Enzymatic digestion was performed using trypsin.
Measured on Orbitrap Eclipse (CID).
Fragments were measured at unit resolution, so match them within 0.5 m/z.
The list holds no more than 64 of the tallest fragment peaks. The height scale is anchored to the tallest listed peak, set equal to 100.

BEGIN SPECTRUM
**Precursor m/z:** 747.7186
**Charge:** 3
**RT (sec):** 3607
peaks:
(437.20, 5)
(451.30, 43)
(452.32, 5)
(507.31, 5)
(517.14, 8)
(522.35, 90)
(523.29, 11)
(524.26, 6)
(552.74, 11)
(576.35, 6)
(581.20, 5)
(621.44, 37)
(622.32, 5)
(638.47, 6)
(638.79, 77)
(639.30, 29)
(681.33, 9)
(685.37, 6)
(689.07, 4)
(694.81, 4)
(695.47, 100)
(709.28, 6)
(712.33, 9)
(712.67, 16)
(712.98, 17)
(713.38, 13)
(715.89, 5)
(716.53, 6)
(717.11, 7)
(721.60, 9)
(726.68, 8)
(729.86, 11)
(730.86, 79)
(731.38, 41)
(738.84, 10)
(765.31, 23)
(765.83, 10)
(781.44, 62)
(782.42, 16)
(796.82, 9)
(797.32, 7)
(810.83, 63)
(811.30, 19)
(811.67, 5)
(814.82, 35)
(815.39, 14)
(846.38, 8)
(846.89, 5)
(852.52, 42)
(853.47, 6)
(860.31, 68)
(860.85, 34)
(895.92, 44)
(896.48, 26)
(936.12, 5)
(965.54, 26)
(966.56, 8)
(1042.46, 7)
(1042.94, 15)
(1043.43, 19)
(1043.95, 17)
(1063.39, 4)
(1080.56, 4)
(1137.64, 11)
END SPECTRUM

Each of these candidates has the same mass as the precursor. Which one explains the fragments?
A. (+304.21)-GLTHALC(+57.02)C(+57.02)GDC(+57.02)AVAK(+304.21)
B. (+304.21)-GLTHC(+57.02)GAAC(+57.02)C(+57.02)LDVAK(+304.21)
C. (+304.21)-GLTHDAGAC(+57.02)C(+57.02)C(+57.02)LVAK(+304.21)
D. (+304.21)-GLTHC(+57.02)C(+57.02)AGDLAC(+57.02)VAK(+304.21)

D fits best. Count the b and y ions that match: 11 for A, 10 for B, 9 for C and 21 for D.

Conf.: 99%
Labelled peaks:
437.20	b5^2
451.30	y1
452.32	y1 M+1
517.14	b6^2
522.35	y2
523.29	y2 M+1
552.74	b7^2
576.35	b3
581.20	b8^2
621.44	y3
622.32	y3 M+1
638.79	b9^2
695.47	b10^2
713.38	b4
730.86	b11^2
765.31	y11^2
781.44	y4
782.42	y4 M+1
810.83	b12^2
852.52	y5
853.47	y5 M+1
860.31	b13^2
895.92	b14^2
965.54	y6
966.56	y6 M+1
1080.56	y7
1137.64	y8